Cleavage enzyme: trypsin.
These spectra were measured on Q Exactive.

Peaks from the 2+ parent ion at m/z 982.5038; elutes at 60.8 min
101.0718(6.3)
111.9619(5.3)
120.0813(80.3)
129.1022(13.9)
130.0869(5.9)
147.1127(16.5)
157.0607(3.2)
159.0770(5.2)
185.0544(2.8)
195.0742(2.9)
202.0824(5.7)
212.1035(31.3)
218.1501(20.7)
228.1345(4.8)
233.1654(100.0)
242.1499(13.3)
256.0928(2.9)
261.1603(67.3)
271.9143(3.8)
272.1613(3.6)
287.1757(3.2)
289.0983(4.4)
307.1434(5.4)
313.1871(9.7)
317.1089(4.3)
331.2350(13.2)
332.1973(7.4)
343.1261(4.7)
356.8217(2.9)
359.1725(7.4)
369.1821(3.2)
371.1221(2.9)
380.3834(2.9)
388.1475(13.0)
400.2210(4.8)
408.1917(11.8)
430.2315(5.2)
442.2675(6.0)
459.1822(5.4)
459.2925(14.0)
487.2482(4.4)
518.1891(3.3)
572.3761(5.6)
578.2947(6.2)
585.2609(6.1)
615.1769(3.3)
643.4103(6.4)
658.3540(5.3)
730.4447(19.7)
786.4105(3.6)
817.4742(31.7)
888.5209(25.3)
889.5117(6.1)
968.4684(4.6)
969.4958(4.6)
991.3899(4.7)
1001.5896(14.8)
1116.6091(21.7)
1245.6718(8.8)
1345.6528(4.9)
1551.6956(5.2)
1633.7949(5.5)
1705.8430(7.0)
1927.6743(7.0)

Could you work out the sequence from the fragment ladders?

For precursor m/z 982.5038 and charge 2+: neutral mass 1962.993 Da.

y ladder, starting at 19.018 for water plus a proton, read from the C-terminus:
y1 147.1127: +128.0949 = K
y2 218.1501: +71.0374 = A
y3 331.2350: +113.0849 = L/I
y4 459.2925: +128.0575 = Q
y5 572.3761: +113.0836 = L/I
y6 643.4103: +71.0342 = A
y7 730.4447: +87.0344 = S
y8 817.4742: +87.0295 = S
y9 888.5209: +71.0467 = A
y10 1001.5896: +113.0687 = L/I
y11 1116.6091: +115.0195 = D
The last y ion falls 847.39 short of MH+, which corresponds to a gap that this step does not resolve

Here is the b series, read from the N-terminus and starting from a proton (1.007):
b2 261.1603: +260.1530 = a gap that could be F + L/I
b3 332.1973: +71.0370 = A

The complement of y 1116.6091 lies 516.20 from b 332.1973: a gap that this step does not resolve

Combined: (260.1530 Da)A(516.20 Da)DLASSALQLAK. These steps give only the mass of each gap. Leu and Ile weigh the same, so both are written L.

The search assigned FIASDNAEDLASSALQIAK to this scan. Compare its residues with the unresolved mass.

FI accounts for the 260.1530 gap (calc. 260.152).
SDNAE accounts for the 516.20 gap (calc. 516.182).
The peptide's calculated mass is 1962.990 Da.

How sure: confident
Ions assigned: 101.0718 (imm. Q), 120.0813 (imm. F), 129.1022 (y1-H2O), 130.0869 (y1-NH3), 147.1127 (y1), 159.0770 (AS internal), 218.1501 (y2), 233.1654 (a2), 242.1499 (LQ internal), 261.1603 (b2), 272.1613 (IAS internal), 313.1871 (ALQ internal), 317.1089 (SDN internal), 331.2350 (y3), 332.1973 (b3), 388.1475 (ASDN internal), 400.2210 (SALQ internal), 442.2675 (y4-NH3), 459.2925 (y4), 572.3761 (y5), 643.4103 (y6), 730.4447 (y7), 817.4742 (y8), 888.5209 (y9), 1001.5896 (y10), 1116.6091 (y11), 1245.6718 (y12), 1633.7949 (b16)